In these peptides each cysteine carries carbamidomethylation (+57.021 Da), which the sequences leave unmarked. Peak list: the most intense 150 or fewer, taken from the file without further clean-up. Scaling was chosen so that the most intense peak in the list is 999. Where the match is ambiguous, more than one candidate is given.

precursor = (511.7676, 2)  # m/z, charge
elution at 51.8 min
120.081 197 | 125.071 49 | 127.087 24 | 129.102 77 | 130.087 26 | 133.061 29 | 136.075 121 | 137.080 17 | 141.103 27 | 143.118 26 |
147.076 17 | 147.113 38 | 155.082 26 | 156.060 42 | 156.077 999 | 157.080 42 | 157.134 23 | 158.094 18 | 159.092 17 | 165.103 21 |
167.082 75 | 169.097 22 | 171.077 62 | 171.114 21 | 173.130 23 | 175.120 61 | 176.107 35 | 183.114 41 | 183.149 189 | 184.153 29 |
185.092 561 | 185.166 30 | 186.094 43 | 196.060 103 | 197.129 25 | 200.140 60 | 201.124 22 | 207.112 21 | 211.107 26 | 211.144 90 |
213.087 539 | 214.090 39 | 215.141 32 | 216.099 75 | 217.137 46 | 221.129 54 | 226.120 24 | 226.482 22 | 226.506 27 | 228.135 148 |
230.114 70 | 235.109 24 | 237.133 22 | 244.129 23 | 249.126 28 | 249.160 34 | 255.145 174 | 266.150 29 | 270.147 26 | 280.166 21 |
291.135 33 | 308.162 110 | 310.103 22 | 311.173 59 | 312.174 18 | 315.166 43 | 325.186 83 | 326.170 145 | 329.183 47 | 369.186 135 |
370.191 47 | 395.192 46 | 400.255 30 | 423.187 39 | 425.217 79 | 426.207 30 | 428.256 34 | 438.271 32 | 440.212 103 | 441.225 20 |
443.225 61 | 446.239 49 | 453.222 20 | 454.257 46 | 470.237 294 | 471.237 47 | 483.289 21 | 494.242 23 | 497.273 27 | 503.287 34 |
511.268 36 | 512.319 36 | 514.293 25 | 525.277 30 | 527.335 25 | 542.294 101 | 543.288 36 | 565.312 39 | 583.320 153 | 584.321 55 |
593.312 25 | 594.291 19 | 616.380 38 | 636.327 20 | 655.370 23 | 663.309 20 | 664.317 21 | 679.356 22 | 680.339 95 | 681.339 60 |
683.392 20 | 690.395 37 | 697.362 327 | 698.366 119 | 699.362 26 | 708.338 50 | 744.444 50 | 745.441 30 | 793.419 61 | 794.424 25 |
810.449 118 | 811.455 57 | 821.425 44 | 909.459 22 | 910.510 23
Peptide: DPLNLTNVH
Conf.: confident, 99%
Modified residues: none | Theoretical neutral mass: 1021.5193 Da | Backbone bonds with an ion: 8 of 8 | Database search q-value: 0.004 | Specificity: one end was not made by the enzyme | Order not fixed by the main ion series: none
Labelled peaks: y1+ 156.077, y2+ 255.145, y3+ 369.186, y4+ 470.237, y5+ 583.320, y6+ 697.362, y7+ 810.449, y8++ 454.257, b2+ 213.087, b3+ 326.170, b4+ 440.212, y2-H2O+ 237.133, y5-H2O+ 565.312, y6-H2O+ 679.356, y6-NH3+ 680.339, y7-NH3+ 793.419, b3-H2O+ 308.162, b4-NH3+ 423.187, b6-H2O+ 636.327, a2+ 185.092, internal PL-CO 183.149, internal LT-H2O 197.129, internal LN-CO 200.140, internal PL 211.144, internal LT 215.141, internal TN 216.099, internal LN 228.135, internal NLT-H2O 311.173, internal TNV 315.166, internal PLN 325.186, internal NLT 329.183, internal PLNL 438.271, internal NLTN 443.225, y1+ isotope 157.080, internal PL-CO isotope 184.153, a2+ isotope 186.094, b2+ isotope 214.090, internal NLT-H2O isotope 312.174, y3+ isotope 370.191, y4+ isotope 471.237, y5+ isotope 584.321, y6-NH3+ isotope 681.339, y6+ isotope 698.366, y7-NH3+ isotope 794.424, y7+ isotope 811.455

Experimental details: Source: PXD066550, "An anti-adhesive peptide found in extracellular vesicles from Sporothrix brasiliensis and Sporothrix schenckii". The sample was obtained from Sporothrix sp. Cleaved with trypsin. These are HCD spectra acquired on Orbitrap Exploris 480.